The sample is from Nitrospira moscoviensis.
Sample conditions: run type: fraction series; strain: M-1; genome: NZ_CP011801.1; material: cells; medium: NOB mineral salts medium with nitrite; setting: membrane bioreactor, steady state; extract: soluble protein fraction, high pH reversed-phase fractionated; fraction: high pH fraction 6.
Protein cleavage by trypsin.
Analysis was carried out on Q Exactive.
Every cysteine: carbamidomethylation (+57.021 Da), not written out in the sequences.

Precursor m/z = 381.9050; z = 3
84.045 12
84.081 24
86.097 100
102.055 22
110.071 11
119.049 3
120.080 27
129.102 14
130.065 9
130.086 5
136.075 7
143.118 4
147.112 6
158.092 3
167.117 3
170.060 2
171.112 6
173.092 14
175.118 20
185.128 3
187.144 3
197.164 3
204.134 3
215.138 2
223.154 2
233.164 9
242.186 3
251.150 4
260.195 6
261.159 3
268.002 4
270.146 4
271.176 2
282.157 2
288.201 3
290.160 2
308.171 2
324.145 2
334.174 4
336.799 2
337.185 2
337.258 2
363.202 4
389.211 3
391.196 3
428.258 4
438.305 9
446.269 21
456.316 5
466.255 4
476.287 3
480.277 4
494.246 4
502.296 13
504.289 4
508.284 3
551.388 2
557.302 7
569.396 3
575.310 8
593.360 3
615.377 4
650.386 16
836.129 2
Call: KLLTLEGTLR - 0.99
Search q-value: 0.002 | Taxon: Nitrospira moscoviensis | Neutral mass: 1142.693 Da | Residues whose order the peaks leave open: K1-L2, L3-T4, G7-T8
Assignments:
84.045 12 imm(E-H2O)
84.081 24 imm(K-NH3)
86.097 100 imm(L/I)
102.055 22 imm(E)
110.071 11 unassigned
119.049 3 unassigned
120.080 27 unassigned
129.102 14 unassigned
130.065 9 unassigned
130.086 5 unassigned
136.075 7 unassigned
143.118 4 unassigned
147.112 6 unassigned
158.092 3 y1-NH3+
167.117 3 unassigned
170.060 2 unassigned
171.112 6 unassigned
173.092 14 unassigned
175.118 20 y1+
185.128 3 unassigned
187.144 3 unassigned
197.164 3 unassigned
204.134 3 unassigned
215.138 2 unassigned
223.154 2 unassigned
233.164 9 unassigned
242.186 3 b2+
251.150 4 unassigned
260.195 6 unassigned
261.159 3 unassigned
268.002 4 unassigned
270.146 4 unassigned
271.176 2 y2-NH3+
282.157 2 unassigned
288.201 3 y2+
290.160 2 unassigned
308.171 2 unassigned
324.145 2 unassigned
334.174 4 unassigned
336.799 2 unassigned
337.185 2 unassigned
337.258 2 b3-H2O+
363.202 4 unassigned
389.211 3 unassigned
391.196 3 unassigned
428.258 4 y4-H2O+
438.305 9 b4-H2O+
446.269 21 y4+
456.316 5 b4+
466.255 4 unassigned
476.287 3 unassigned
480.277 4 unassigned
494.246 4 unassigned
502.296 13 unassigned
504.289 4 unassigned
508.284 3 unassigned
551.388 2 b5-H2O+
557.302 7 y5-H2O+
569.396 3 b5+
575.310 8 y5+
593.360 3 unassigned
615.377 4 unassigned
650.386 16 unassigned
836.129 2 unassigned